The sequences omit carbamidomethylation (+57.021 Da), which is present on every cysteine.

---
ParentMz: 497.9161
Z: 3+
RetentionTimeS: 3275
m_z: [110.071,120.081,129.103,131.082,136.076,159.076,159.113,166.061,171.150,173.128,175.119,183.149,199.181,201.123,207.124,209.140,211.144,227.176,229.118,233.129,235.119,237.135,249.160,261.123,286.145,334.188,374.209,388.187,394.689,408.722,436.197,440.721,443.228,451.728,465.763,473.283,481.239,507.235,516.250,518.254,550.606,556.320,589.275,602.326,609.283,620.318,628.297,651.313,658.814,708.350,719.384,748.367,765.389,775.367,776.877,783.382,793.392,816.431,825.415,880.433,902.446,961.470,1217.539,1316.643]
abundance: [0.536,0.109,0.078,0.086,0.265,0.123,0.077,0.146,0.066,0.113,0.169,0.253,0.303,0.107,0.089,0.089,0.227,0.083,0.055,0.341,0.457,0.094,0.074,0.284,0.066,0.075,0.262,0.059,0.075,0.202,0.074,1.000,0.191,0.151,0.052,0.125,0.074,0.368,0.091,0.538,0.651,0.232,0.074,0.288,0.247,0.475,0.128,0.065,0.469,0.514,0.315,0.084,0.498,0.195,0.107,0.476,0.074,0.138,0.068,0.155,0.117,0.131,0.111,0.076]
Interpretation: TGTGTISVFGHQMR
Probability correct: 0.90
Elemental formula: C63H102N20O20S | Precursor error: -2.4 ppm | Matched intensity: 13% | Bonds covered: 6 of 13 | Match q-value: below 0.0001 | Precursor neutral mass: 1490.726 Da | Stretches of unproven order: T1-G2, T3-I6, S7-V8, H11-M13
Peak labels:
110.071 → imm(H)
120.081 → imm(F)
131.082 → a2
159.076 → b2
175.119 → y1
286.145 → y4++
388.187 → y6++
481.239 → y8++
628.297 → y5
775.367 → y6
961.470 → y8
1316.643 → y12-NH3
Probably co-isolated: LPYLANM[Oxidation]R (2+, m/z 497.26): b2 211.144, b3 374.209, y3 436.197, y4 507.235, y5 620.318, y6 783.382, y7 880.433

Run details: Protein digestion was performed with trypsin. Data were collected with HCD fragmentation on Orbitrap Exploris 480.